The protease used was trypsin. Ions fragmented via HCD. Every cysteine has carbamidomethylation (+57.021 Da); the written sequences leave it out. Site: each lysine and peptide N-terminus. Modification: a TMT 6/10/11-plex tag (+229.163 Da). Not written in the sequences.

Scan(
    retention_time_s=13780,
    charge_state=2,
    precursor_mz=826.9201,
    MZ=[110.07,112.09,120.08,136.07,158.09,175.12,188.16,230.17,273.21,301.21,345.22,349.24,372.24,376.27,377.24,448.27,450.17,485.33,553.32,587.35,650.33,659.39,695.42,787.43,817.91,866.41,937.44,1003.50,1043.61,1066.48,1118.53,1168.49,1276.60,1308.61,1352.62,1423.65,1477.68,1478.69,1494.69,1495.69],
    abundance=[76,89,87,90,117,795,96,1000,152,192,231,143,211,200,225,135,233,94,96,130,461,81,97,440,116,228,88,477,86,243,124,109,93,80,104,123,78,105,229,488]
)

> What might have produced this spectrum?
#1 FASDTDAELEAVR (almost certain)

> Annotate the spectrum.
ion	m/z
imm R-NH3	112.09
imm F	120.08
y1-NH3	158.09
y1	175.12
intact tag	230.17
y3	345.22
a1	349.24
b1	377.24
b2	448.27
y5	587.35
b4	650.33
y7	787.43
parent-H2O^2	817.91
b6	866.41
b7	937.44
y9	1003.50
b8	1066.48
y10	1118.53
y12	1276.60
b10	1308.61

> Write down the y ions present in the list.
y1, y3, y5, y7, y9, y10 and y12.

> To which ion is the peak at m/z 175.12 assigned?
The signal at m/z 175.12 is annotated y1: the last residue (R), charge 1+.

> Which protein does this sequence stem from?
Formate--tetrahydrofolate ligase (CHLRE_13g566000v5, A0A2K3CZE0), residues 460 to 472.